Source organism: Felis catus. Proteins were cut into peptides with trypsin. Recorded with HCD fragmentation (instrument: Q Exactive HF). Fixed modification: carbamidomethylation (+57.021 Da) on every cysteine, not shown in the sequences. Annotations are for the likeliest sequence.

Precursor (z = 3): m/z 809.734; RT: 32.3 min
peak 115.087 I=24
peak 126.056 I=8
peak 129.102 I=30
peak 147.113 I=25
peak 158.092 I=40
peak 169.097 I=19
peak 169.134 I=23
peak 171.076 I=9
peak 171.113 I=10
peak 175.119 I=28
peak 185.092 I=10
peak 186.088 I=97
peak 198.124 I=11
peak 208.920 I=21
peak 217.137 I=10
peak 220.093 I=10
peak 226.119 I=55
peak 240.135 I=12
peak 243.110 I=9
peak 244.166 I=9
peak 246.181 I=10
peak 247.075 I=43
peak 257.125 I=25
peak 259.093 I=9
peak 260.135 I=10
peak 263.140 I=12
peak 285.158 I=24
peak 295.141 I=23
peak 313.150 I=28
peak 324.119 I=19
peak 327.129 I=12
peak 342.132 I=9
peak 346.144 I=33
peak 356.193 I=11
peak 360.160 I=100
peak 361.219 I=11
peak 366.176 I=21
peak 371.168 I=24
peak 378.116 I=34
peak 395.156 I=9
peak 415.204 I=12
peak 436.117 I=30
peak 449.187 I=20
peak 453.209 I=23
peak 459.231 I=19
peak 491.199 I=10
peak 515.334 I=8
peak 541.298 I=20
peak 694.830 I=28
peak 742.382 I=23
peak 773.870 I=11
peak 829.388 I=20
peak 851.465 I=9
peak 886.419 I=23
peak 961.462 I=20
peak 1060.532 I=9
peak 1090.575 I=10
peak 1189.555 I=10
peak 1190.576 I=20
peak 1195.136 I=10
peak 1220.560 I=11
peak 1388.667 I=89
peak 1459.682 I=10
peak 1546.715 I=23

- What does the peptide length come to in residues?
  Residues: 23.

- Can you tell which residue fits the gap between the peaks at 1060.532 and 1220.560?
  Taking the difference yields 160.028, in agreement with cysteine (C) with carbamidomethylation, residue mass 160.031.

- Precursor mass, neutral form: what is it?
  With 1.00728 as the proton mass, (m/z − 1.00728) × 3 = 2426.180 Da.

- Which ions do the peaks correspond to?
  158.092  a2+
175.119  y1+
186.088  b2+
240.135  APA internal
243.110  b3+
257.125  AGQ internal
285.158  GQV internal
295.141  SPQ-H2O internal
313.150  SPQ internal
356.193  AGQV internal
361.219  y3+
371.168  b4+
453.209  b5-NH3+
694.830  y12++
773.870  y14++
829.388  y15-NH3++
886.419  y16++
961.462  y8+
1060.532  y9+
1190.576  b13-NH3+
1220.560  y10+
1388.667  y12+
1459.682  y13+
1546.715  y14+

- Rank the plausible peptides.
  #1 NAGQVVSPQSAPACVENKNDVSR	99%

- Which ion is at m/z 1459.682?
  The m/z 1459.682 peak is y13+, meaning the last 13 residues (APACVENKNDVSR), charge 1+.